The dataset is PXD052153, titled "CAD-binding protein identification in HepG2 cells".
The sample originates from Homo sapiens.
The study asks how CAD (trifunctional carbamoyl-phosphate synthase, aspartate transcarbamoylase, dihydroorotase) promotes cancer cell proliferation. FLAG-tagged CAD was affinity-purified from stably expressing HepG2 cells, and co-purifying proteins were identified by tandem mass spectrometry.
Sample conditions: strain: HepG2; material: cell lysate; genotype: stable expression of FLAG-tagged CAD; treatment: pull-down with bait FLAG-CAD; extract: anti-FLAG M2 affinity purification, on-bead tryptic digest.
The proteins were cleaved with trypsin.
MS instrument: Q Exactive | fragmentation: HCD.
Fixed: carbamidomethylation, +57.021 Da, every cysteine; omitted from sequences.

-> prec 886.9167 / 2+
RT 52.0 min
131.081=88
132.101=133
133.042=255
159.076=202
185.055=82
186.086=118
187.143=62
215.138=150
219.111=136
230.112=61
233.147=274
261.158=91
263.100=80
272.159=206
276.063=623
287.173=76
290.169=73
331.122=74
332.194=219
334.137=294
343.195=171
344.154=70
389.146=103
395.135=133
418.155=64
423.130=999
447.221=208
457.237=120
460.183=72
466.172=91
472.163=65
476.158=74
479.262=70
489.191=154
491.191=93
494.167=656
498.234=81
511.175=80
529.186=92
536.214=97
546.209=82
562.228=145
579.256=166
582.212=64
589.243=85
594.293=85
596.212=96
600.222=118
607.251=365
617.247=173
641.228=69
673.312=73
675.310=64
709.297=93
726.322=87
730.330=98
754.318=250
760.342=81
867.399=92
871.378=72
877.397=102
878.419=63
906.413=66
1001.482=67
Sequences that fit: {"CDFALFLGASSENAGTL": "confident, 99%"}
Calculated monoisotopic mass: 1771.8087 Da | Mass error: +5.7 ppm | Intensity explained: 75% | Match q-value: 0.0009 | From protein: Multifunctional protein CAD (CAD, P27708) | Location: 1529-1545 | Stretches of unproven order: C1-D2, G8-A14
Matched peaks: {"y(1)": 132.101, "y(2)": 233.147, "y(3)": 290.169, "y(10)": 906.413, "b(2)": 276.063, "b(3)": 423.130, "b(4)": 494.167, "b(5)": 607.251, "b(6)": 754.318, "b(7)": 867.399, "y(2)-H2O": 215.138, "y(3)-H2O": 272.159, "y(4)-H2O": 343.195, "y(5)-H2O": 457.237, "y(7)-H2O": 673.312, "y(8)-H2O": 760.342, "y(11)-H2O": 1001.482, "b(4)-H2O": 476.158, "b(5)-H2O": 589.243, "a(1)": 133.042, "a(3)": 395.135, "a(4)": 466.172, "a(5)": 579.256, "a(6)": 726.322, "int(AS-CO)": 131.081, "int(AS)": 159.076, "int(NA)": 186.086, "int(FA)": 219.111, "int(AGT)": 230.112, "int(LF)": 261.158, "int(DF)": 263.100, "int(SEN)": 331.122, "int(FAL)": 332.194, "int(DFA)": 334.137, "int(NAGT)": 344.154, "int(SSEN)": 418.155, "int(DFAL)": 447.221, "int(FALF)": 479.262}